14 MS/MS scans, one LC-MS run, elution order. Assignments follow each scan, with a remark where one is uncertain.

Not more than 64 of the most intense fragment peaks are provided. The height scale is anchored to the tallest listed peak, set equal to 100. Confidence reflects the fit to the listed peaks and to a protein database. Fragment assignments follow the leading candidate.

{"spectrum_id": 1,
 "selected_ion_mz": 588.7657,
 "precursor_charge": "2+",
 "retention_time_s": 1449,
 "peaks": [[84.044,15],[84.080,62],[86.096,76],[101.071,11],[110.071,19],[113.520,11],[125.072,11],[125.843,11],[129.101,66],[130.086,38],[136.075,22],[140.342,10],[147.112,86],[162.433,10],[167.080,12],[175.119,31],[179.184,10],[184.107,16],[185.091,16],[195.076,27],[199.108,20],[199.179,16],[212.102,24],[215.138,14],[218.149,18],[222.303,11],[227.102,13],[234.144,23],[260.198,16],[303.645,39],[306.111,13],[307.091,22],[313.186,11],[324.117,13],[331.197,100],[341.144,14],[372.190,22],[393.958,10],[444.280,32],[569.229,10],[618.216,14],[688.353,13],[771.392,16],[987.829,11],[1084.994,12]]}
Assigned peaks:
147.112	y1
234.144	y2
331.197	y3
444.280	y4
688.353	y6
212.102	b2
341.144	b3
129.101	y1-H2O
130.086	y1-NH3
313.186	y3-H2O
771.392	y7-CH4SO
195.076	b2-NH3
324.117	b3-NH3
184.107	a2
167.080	int PS-H2O
185.091	int PS
199.108	int PE-CO
227.102	int PE
84.044	E-H2O immonium
84.080	K-NH3 immonium
86.096	L/I immonium
Candidate sequences:
1) NPEM(+15.99)EDLPSK via the M+1 peak - 0.99
Order taken from the database: N1-P2, E5-D6

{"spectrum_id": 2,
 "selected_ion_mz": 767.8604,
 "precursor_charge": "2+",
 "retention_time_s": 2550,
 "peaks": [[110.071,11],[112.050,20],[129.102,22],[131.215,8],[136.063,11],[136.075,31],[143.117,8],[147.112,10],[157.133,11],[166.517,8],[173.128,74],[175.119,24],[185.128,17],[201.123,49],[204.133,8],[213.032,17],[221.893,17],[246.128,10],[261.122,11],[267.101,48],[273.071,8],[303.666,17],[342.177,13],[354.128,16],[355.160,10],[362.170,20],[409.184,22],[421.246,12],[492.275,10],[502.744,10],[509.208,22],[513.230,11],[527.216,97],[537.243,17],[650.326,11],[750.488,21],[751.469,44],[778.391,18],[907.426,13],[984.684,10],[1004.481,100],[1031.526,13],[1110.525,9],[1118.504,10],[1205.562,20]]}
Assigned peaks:
175.119	y1
409.184	y3
537.243	y4
650.326	y5
778.391	y6
907.426	y7
1004.481	y8
502.744	y8^2+
1118.504	y9
1205.562	y10
201.123	b2
513.230	b5-H2O
173.128	a2
355.160	int PEQ
Candidate sequences:
1) SLESNPEQLQAM(+31.99)R - 0.90
Order taken from the database: S1-L2, A11-M12

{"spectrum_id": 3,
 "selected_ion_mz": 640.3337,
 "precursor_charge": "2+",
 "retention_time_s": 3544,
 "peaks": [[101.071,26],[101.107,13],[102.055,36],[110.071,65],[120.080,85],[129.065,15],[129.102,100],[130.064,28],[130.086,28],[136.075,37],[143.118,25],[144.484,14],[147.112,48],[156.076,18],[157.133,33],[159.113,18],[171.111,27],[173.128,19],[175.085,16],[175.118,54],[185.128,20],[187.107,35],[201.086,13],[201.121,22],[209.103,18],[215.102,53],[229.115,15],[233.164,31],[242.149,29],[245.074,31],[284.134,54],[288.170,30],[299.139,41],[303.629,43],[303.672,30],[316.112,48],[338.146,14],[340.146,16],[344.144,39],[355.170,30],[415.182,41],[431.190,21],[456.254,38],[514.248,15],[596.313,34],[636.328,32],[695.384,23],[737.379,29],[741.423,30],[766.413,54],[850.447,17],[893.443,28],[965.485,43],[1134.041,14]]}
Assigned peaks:
284.134	y2
355.170	y3
596.313	y5
695.384	y6
766.413	y7
215.102	b2
344.144	b3
415.182	b4
514.248	b5
129.065	y1-H2O
338.146	y3-NH3
187.107	a2
242.149	int AVA
316.112	int DEA
101.071	Q immonium
102.055	E immonium
110.071	H immonium
Candidate sequences:
1) VDEAVAVLQAHQ - 0.99
Order taken from the database: V1-D2, L8-Q9, H11-Q12

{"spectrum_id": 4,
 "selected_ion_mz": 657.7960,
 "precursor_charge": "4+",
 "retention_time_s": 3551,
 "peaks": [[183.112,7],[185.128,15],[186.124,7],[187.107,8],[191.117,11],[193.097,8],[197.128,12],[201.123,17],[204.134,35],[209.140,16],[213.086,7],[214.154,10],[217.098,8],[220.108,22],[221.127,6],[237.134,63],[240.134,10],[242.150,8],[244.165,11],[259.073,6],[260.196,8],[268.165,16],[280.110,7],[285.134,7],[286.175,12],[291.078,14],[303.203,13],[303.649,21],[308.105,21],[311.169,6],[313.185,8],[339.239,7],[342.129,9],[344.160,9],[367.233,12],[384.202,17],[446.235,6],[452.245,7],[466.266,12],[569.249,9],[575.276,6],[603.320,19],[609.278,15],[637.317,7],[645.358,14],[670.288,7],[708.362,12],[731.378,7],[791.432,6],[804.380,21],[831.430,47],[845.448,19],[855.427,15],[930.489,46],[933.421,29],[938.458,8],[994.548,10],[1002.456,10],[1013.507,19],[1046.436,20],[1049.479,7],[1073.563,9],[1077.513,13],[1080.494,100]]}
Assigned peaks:
204.134	y2
303.203	y3
466.266	y4
603.320	y5
731.378	y6
930.489	y8
1077.513	y9
637.317	y11^2+
308.105	b2
186.124	y2-H2O
187.107	y2-NH3
286.175	y3-NH3
1013.507	y9-CH4SO
280.110	a2
344.160	int PVM(+15.99)
Candidate sequences:
1) FC(+57.02)SLC(+57.02)HATFNDPVM(+15.99)AQQHYVGK via the M+2 peak - 0.85
Order taken from the database: F1-C2, S3-D11, P12-V13, A15-Q16, G21-K22

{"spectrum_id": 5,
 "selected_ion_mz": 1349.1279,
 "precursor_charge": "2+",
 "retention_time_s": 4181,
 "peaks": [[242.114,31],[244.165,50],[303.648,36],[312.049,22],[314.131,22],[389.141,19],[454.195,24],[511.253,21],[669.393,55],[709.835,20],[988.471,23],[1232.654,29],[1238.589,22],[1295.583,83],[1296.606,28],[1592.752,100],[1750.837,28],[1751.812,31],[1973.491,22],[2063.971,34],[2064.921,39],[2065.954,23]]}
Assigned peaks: no assignments
Candidate sequences: unassigned

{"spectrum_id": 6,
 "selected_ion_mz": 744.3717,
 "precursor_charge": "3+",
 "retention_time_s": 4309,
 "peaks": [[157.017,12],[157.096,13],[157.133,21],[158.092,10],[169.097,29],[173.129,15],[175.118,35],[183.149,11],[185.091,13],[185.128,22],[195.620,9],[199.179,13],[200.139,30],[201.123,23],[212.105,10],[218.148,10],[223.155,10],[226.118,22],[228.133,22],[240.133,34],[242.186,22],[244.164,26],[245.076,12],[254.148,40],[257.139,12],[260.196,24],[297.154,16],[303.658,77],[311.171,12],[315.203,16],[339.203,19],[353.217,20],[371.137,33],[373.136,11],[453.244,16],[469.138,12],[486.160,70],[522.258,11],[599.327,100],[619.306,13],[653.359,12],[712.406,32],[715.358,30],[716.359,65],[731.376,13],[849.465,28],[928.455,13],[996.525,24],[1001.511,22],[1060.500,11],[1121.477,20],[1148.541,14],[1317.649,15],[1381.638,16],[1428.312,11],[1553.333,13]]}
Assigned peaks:
175.118	y1
599.327	y5
712.406	y6
849.465	y7
996.525	y8
185.128	b2
1121.477	b9
1381.638	b11
158.092	y1-NH3
453.244	b4-NH3
1317.649	b11-CH4SO
157.133	a2
297.154	int PQA
339.203	int LPQ
Candidate sequences:
1) ALREPYM(+15.99)DEIFHLPQAQR via the M+1 peak - 0.90
Order taken from the database: A1-L2, R3-E9, P14-Q17

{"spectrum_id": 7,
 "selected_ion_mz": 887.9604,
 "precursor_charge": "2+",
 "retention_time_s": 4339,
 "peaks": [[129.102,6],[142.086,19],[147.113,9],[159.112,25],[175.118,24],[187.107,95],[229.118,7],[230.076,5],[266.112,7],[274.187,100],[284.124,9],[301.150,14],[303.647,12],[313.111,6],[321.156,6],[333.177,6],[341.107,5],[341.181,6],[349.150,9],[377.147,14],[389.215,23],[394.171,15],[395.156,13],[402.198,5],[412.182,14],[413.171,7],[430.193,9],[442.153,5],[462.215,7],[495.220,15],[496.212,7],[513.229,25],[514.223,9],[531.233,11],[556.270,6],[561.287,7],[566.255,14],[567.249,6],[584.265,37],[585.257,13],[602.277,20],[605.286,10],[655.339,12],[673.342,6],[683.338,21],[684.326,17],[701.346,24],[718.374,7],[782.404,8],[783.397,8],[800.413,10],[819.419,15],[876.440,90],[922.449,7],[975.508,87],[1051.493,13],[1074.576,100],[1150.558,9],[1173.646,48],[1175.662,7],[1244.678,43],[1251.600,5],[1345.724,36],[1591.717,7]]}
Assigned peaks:
175.118	y1
274.187	y2
389.215	y3
605.286	y5
718.374	y6
819.419	y7
876.440	y8
975.508	y9
1074.576	y10
1173.646	y11
1244.678	y12
1345.724	y13
430.193	b3
602.277	b5
701.346	b6
800.413	b7
412.182	b3-H2O
513.229	b4-H2O
584.265	b5-H2O
683.338	b6-H2O
782.404	b7-H2O
402.198	a3
301.150	int NK(+58.01)
Candidate sequences:
1) ENK(+58.01)TAVVVGTITDDVR - 0.70

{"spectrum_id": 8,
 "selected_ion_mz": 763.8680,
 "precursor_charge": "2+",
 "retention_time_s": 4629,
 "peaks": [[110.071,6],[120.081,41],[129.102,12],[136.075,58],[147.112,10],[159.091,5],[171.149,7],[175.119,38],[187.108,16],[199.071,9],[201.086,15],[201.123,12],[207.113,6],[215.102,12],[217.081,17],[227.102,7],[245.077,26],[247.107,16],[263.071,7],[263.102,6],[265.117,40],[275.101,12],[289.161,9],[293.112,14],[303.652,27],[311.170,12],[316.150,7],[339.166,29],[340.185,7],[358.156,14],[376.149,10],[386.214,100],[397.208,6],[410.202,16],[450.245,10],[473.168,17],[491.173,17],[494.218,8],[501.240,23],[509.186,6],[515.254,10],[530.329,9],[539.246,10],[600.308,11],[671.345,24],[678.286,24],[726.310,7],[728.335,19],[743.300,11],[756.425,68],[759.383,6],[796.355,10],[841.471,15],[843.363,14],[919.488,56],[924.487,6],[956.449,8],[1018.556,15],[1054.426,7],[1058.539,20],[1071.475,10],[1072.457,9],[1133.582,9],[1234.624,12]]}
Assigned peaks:
175.119	y1
530.329	y4
756.425	y6
919.488	y7
1018.556	y8
1133.582	y9
1234.624	y10
293.112	b2
509.186	b4
275.101	b2-H2O
376.149	b3-H2O
491.173	b4-H2O
265.117	a2
316.150	int TDV
340.185	int PEI
136.075	Y immonium
Candidate sequences:
1) EYTDVYPEIIER - 0.90
Order taken from the database: E1-Y2, P7-E8, I9-E11

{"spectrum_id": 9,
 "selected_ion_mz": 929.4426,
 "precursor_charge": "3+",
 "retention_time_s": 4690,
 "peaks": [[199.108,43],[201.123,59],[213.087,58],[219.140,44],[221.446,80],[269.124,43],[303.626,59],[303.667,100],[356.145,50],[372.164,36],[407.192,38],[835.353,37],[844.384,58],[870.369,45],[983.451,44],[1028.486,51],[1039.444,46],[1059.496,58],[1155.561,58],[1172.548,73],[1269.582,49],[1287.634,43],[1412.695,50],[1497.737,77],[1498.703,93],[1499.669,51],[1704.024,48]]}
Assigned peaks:
844.384	y6
1028.486	y8
1172.548	y10
1497.737	y13
372.164	b3
1499.669	b15
407.192	y3-NH3
870.369	b9-H2O
983.451	b10-H2O
1269.582	b13-H2O
Candidate sequences:
1) AYHGDSVASLGTQPDLGSALYQENYK via the M+2 peak - 0.60

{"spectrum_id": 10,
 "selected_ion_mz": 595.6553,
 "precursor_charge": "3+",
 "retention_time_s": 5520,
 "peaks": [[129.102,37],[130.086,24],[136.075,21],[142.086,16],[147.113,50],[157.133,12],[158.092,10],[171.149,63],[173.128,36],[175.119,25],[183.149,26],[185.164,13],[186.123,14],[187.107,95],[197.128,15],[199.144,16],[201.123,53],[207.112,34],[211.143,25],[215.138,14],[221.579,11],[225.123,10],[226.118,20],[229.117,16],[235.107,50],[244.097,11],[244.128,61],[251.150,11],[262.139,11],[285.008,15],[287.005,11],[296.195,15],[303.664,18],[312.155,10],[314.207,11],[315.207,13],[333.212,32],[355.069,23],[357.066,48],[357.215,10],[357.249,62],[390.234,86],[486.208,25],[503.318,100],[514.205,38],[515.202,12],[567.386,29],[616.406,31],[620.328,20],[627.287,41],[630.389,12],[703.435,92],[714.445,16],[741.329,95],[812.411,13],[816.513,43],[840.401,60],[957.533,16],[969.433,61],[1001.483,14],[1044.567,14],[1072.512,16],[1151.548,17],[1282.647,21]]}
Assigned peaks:
147.113	y1
333.212	y2
390.234	y3
503.318	y4
616.406	y5
703.435	y6
816.513	y7
514.205	b4
627.287	b5
741.329	b6
840.401	b7
969.433	b8
1282.647	b11
129.102	y1-H2O
130.086	y1-NH3
187.107	y3-NH3^2+
1151.548	b10-H2O
235.107	a2
486.208	a4
173.128	int LS-CO
201.123	int LS
229.117	int VE
244.128	int GK(+58.01)
251.150	int HI
296.195	int LSL-H2O
314.207	int LSL
357.215	int LGK(+58.01)
Candidate sequences:
1) DFNHINVELSLLGK(+58.01)K - 0.75

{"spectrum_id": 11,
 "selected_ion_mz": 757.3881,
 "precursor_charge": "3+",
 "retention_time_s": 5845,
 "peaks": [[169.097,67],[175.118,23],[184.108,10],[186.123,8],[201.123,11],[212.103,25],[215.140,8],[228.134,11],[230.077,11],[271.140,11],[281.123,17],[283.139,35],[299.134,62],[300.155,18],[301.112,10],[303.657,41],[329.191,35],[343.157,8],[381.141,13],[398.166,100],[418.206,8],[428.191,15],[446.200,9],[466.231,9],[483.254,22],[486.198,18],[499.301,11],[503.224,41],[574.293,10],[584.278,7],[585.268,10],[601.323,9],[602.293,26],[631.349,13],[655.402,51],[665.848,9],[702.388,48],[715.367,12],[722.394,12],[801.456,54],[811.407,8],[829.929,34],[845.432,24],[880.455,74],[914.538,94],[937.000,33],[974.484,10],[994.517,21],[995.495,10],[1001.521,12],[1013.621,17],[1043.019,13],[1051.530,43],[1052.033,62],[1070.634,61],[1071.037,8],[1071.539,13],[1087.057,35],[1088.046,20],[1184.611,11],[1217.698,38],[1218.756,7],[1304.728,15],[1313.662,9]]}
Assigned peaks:
175.118	y1
329.191	y3
655.402	y6
601.323	y11^2+
665.848	y12^2+
722.394	y13^2+
829.929	y15^2+
880.455	y16^2+
937.000	y17^2+
994.517	y18^2+
1051.530	y19^2+
1087.057	y20^2+
169.097	b2
283.139	b3
398.166	b4
1071.539	y10-NH3
1184.611	y11-NH3
1313.662	y12-NH3
1043.019	y19-NH3^2+
381.141	b4-NH3
215.140	int IT
228.134	int IN
230.077	int ND
301.112	int AND
1052.033	y19^2+ isotope
Candidate sequences:
1) PANDITSQLEINFGDLGRPGR - 0.99
Order taken from the database: S7-Q8, I11-D15, L16-R18, P19-G20

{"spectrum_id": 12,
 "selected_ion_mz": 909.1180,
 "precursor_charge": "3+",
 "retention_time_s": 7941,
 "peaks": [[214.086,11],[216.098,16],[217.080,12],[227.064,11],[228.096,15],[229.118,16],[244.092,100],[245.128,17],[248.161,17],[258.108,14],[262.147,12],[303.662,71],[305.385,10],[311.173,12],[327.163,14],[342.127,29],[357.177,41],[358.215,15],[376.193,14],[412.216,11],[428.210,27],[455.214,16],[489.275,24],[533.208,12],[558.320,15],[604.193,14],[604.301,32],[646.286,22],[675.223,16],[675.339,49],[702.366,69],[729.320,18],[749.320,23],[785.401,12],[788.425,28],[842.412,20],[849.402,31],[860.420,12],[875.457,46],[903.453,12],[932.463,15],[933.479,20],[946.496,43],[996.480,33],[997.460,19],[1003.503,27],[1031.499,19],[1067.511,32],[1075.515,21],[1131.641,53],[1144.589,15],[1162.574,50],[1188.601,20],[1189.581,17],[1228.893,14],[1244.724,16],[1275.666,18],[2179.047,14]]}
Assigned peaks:
248.161	y2
702.366	y6
849.402	y7
996.480	y8
1067.511	y9
533.208	b5
646.286	b6
860.420	b8
1075.515	b10
1188.601	b11
785.401	y7-CH4SO
729.320	b7-H2O
842.412	b8-H2O
258.108	int EGA
357.177	int EGAV
455.214	int PEDI
Candidate sequences:
1) TGC(+57.02)VDLTITNLLEGAVAFM(+15.99)PEDITK via the M+1 peak - 0.90
Order taken from the database: T1-D5, T7-I8, T9-N10, L12-V16, P20-I23, T24-K25

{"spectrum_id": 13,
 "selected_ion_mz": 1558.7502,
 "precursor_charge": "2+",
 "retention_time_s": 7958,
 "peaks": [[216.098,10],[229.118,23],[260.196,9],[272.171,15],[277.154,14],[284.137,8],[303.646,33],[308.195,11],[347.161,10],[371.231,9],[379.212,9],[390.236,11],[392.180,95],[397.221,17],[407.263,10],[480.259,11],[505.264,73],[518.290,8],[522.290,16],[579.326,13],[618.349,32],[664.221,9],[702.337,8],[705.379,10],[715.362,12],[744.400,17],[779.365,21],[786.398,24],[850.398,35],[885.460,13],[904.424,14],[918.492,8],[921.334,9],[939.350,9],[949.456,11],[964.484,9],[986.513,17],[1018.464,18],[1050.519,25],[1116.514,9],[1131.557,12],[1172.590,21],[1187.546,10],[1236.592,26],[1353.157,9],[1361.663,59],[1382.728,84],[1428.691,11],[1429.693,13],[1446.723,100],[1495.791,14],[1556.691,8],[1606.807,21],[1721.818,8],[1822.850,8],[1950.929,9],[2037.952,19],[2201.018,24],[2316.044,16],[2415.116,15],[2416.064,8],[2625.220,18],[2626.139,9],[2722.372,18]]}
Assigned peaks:
260.196	y2
518.290	y4
779.365	y6
850.398	y7
949.456	y8
1050.519	y9
1236.592	y10
1446.723	y12
229.118	b2
392.180	b3
505.264	b4
618.349	b5
705.379	b6
964.484	b8
1556.691	b13
371.231	y3-H2O
715.362	y6-CH4SO
786.398	y7-CH4SO
885.460	y8-CH4SO
986.513	y9-CH4SO
1172.590	y10-CH4SO
1382.728	y12-CH4SO
1429.693	y12-NH3
216.098	int SQ
277.154	int LY
390.236	int LYL
397.221	int PIW
Candidate sequences:
1) DLYLISQMDSDQFIPIWTVANM(+15.99)EEIK via the M+1 peak - 0.98
Order taken from the database: D1-L2, Q7-M8, D9-F13, P15-I16, N21-M22, I25-K26

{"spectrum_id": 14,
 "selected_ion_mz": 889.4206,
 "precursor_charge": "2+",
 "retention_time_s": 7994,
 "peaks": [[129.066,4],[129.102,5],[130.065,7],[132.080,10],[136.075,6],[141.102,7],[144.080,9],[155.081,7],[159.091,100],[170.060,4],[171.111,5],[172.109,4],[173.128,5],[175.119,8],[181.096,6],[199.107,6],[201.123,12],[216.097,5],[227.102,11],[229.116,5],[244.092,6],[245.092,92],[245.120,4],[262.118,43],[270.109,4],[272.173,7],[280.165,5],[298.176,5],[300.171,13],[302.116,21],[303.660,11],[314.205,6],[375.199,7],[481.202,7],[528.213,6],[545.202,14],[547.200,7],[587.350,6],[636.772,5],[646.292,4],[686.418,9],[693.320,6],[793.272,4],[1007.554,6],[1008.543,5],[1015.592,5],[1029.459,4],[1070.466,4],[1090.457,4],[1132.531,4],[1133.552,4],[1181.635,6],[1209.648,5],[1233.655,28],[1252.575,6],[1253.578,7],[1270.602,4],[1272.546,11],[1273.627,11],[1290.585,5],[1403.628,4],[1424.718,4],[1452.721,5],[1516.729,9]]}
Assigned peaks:
262.118	y2
375.199	y3
1233.655	y11
129.066	b2
244.092	b3
545.202	b6
793.272	b8
1090.457	b11
1290.585	b13
1403.628	b14
1516.729	b15
481.202	b6-CH4SO
1272.546	b13-H2O
216.097	a3
270.109	int DPG
280.165	int PTV-H2O
298.176	int PTV
302.116	int PGM(+15.99)
314.205	int TVL
159.091	W immonium
Candidate sequences:
1) GADPGM(+15.99)PEPTVLSLLWG plus a sodium ion in place of a proton (+21.982 Da), site not determined - 0.75
2) GADP(+15.99)GMPEPTVLSLLWG with a sodium ion in place of a proton (+21.982 Da) (unlocalised) - 0.10
The doubt is over which residue is modified.

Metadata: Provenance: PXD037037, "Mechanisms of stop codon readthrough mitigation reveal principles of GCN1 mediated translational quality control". Organisms in this study: Caenorhabditis elegans and Homo sapiens. Digestion of the proteins employed trypsin. MS/MS on Q Exactive HF, fragmentation by HCD.